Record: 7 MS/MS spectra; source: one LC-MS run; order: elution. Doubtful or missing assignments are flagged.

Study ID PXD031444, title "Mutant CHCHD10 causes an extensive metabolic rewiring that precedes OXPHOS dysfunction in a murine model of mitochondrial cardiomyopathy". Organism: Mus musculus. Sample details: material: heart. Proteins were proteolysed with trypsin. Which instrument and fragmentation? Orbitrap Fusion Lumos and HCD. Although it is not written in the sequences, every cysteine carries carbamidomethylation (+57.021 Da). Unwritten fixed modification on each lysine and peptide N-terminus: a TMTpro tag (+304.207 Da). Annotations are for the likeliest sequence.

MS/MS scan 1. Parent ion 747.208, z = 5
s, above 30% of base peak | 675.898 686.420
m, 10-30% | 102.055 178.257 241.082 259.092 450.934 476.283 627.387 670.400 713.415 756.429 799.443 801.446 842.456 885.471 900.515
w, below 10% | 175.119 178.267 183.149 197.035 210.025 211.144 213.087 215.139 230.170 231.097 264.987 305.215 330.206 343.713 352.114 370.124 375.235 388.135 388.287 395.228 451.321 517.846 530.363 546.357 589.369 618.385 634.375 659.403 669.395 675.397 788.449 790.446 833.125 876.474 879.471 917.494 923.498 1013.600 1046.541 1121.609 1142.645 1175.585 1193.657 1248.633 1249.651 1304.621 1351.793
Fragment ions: 686.420 = y6+; 801.446 = y7+; 670.400 = y6-NH3+ iso1; 476.283 = y4+; 900.515 = y8+; 756.429 = b9++; 102.055 = imm E; 589.369 = y5+; 175.119 = y1+; 343.713 = y6++; 305.215 = whole tag; 917.494 = internal-PKEEE; 788.449 = internal-PKEE; 1013.600 = y9+; 375.235 = y3+; 669.395 = y6-NH3+; 370.124 = internal-EEE-H2O; 1142.645 = y10+; 388.135 = internal-EEE; 659.403 = internal-PKE
Proposed peptides:
* KM(ox)LTGSGDPKEEEEEELVDPLTTVR via the M+1 peak	80%
* KMLTGSGDP(ox)KEEEEEELVDPLTTVR via the M+1 peak	10%
The site of the modification is ambiguous.

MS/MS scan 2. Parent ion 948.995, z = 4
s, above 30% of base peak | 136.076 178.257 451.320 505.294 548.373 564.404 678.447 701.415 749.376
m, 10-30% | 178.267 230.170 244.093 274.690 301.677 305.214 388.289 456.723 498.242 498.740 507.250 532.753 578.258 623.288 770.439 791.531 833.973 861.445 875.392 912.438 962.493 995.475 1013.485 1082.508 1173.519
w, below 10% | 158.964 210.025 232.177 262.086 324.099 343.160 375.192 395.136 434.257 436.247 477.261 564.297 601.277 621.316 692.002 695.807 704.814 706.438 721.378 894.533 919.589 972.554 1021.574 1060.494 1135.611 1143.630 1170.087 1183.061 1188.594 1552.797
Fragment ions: 451.320 = y1+; 136.076 = imm Y; 749.376 = b5+; 678.447 = y3+; 564.404 = y2+; 912.438 = b6+; 305.214 = whole tag; 1013.485 = b7+; 791.531 = y4+; 1173.519 = b8+; 995.475 = b7-H2O+; 477.261 = b2+; 621.316 = b4+; 1021.574 = y13++; 919.589 = y5+; 564.297 = b3+; 721.378 = a5+; 395.136 = internal-CYA; 343.160 = internal-VNE
Proposed peptides:
* GDSGQYTCYAVNEVGKDSCTAQLNIK via the M+2 peak	85%

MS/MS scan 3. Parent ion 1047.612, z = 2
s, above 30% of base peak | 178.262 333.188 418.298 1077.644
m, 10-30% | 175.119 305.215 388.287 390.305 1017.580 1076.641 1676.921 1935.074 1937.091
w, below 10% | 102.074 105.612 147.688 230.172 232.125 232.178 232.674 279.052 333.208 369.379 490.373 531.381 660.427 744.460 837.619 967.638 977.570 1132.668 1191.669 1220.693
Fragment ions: 333.188 = y3+; 418.298 = b1+; 1077.644 = y7+ iso1; 1076.641 = y7+; 390.305 = a1+; 305.215 = whole tag; 1017.580 = b6+; 175.119 = y1+; 531.381 = b2+; 660.427 = b3+; 744.460 = internal-DVKP; 977.570 = y6+; 1191.669 = y8+
Proposed peptides:
* IIEELDVKPDGTR via the M+1 peak	99%

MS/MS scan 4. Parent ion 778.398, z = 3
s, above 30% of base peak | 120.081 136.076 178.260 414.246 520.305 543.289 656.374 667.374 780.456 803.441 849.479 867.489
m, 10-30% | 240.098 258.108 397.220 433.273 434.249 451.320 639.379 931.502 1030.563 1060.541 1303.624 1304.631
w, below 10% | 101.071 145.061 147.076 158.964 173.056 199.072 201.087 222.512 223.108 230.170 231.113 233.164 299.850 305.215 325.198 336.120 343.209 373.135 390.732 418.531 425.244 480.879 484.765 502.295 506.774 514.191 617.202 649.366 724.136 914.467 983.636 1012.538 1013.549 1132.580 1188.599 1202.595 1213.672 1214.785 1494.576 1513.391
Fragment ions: 414.246 = y4+; 667.374 = b3+; 136.076 = imm Y; 867.489 = b5+; 780.456 = b4+; 849.479 = b5-H2O+; 803.441 = y7+; 120.081 = imm F; 656.374 = y6+; 520.305 = b2+; 543.289 = y5+; 433.273 = b1+; 1304.631 = y12+ iso1; 931.502 = y8+; 1060.541 = y9+; 1303.624 = y12+; 397.220 = y4-NH3+; 639.379 = a3+; 240.098 = internal-EQ-H2O; 1030.563 = b6+; 258.108 = internal-EQ; 1202.595 = b8+; 373.135 = internal-N(deam)GAE; 305.215 = whole tag; 502.295 = b2-H2O+; 201.087 = internal-AE; 325.198 = internal-PAR; 649.366 = b3-H2O+; 1012.538 = b6-H2O+; 173.056 = internal-N(deam)G; 914.467 = y8-NH3+; 336.120 = internal-YN(deam)G; 145.061 = internal-N(deam)G-CO; 101.071 = imm Q; 1188.599 = y11+
Proposed peptides:
* QSFLSYN(deam)GAEQFLEPARA	90%

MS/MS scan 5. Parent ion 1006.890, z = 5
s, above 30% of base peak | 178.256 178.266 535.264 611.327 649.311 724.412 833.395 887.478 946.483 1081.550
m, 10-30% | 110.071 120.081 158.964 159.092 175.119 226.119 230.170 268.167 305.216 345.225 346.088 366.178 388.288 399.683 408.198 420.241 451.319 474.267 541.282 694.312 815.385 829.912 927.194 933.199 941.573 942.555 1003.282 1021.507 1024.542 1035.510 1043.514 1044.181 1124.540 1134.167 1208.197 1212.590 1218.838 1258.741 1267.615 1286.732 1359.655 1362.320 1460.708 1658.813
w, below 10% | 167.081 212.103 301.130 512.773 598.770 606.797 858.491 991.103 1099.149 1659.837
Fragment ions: 649.311 = b3+; 887.478 = y7+; 1081.550 = y9+; 724.412 = y6+; 946.483 = b6+; 611.327 = y5+; 833.395 = b5+; 535.264 = b2+; 1124.540 = b24+++; 175.119 = y1+; 110.071 = imm H; 815.385 = b5-H2O+; 1212.590 = y10+; 474.267 = y4+; 1024.542 = y8+; 1359.655 = y11+; 120.081 = imm F; 541.282 = y9++; 1035.510 = b16++; 1658.813 = y14+; 1003.282 = p-NH3^5; 1460.708 = y12+; 345.225 = y3+; 305.216 = whole tag; 420.241 = b1+; 829.912 = y14++; 366.178 = internal-HEV; 512.773 = y8++; 212.103 = internal-NP; 606.797 = y10++; 301.130 = internal-HY
Proposed peptides:
* DDNPSLPPFERPEAEAMCTSFKENPTTFMGHYLHEVAR via the M+1 peak	55%
* DDNPSLPPFERPEAEAMCTSFKEN(deam)PTTFMGHYLHEVAR	40%
Either deamidation, or the instrument picked a heavier isotope.

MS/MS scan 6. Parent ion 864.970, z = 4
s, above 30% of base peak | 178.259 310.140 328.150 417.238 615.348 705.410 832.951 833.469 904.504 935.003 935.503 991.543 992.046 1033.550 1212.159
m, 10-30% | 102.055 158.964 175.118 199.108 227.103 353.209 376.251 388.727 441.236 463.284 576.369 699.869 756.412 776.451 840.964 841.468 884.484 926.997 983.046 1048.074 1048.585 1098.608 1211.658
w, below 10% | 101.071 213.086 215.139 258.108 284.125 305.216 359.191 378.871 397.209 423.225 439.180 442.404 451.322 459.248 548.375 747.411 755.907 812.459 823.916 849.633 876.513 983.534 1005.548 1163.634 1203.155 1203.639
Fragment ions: 1212.159 = y22++ iso1; 1033.550 = b8+; 992.046 = y18++ iso1; 705.410 = b4+; 615.348 = y4+; 935.503 = y17++ iso1; 310.140 = internal-PET-H2O; 833.469 = b6+; 904.504 = b7+; 328.150 = internal-PET; 935.003 = y17++; 991.543 = y18++; 227.103 = internal-EP; 841.468 = y15++ iso1; 776.451 = b5+; 1211.658 = y22++; 576.369 = b3+; 884.484 = y16++; 840.964 = y15++; 175.118 = y1+; 463.284 = b2+; 102.055 = imm E; 441.236 = internal-HFR; 199.108 = internal-EP-CO; 376.251 = b1+; 756.412 = y13++ iso1; 1098.608 = y20++; 215.139 = internal-TI; 305.216 = whole tag; 258.108 = internal-EAG; 876.513 = a7+; 1203.155 = y22-NH3++; 359.191 = internal-ITSG; 548.375 = a3+; 1005.548 = a8+; 397.209 = internal-PEGL; 284.125 = internal-PEG; 755.907 = y13++; 812.459 = y14++
Proposed peptides:
* ASLEAGAEPETIITSGLISPEGLAIDHFRR via the M+2 peak	99%

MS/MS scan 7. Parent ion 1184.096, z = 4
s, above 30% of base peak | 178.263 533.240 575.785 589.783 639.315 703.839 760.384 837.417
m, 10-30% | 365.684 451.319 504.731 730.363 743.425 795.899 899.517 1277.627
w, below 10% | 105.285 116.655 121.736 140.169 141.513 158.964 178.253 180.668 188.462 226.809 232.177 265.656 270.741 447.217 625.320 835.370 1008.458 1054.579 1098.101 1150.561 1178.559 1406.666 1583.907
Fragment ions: 703.839 = b9++; 589.783 = b7++; 533.240 = b6++; 837.417 = b12-H2O++; 639.315 = b8++; 760.384 = b10++; 743.425 = y3+; 504.731 = b5++; 365.684 = b3++; 451.319 = y1+; 730.363 = b3+; 899.517 = y5+; 795.899 = b11++; 1277.627 = b8+; 1178.559 = b7+; 1150.561 = a7+; 1008.458 = b5+; 1054.579 = y13++; 1098.101 = y14++; 1406.666 = b9+; 447.217 = b4++
Proposed peptides:
* CHQYDGLVELATICALCNDSALDYNEAKGVYEK via the M+1 peak	85%